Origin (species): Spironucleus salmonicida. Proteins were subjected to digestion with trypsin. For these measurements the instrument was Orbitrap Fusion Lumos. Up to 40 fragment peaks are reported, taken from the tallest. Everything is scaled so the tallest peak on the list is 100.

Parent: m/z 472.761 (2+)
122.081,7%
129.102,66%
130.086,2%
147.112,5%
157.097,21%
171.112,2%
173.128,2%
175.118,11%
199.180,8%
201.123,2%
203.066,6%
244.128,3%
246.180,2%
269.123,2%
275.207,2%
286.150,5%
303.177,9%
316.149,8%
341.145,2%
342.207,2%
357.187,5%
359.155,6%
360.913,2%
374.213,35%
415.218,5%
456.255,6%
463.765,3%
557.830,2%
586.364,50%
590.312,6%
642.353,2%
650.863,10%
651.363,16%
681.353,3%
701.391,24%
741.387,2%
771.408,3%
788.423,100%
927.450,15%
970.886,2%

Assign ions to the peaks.
129.102	a2
157.097	b2
171.112	VA internal
175.118	y1
203.066	SD internal
244.128	b3
286.150	y2-NH3
303.177	y2
316.149	SDI internal
341.145	b4-H2O
357.187	y3-NH3
359.155	b4
374.213	y3
415.218	VSDI internal
456.255	y4-NH3
586.364	y5
701.391	y6
788.423	y7

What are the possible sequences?
1. GVSDIVAQR [confident]

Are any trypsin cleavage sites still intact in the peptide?
Zero.

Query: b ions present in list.
b2, b3 and b4.

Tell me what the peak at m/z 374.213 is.
You are looking at y3 at m/z 374.213, which corresponds to the last 3 residues (AQR), charge 1+.

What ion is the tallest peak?
The peak at m/z 788.423 is y7: the last 7 residues (SDIVAQR), charge 1+.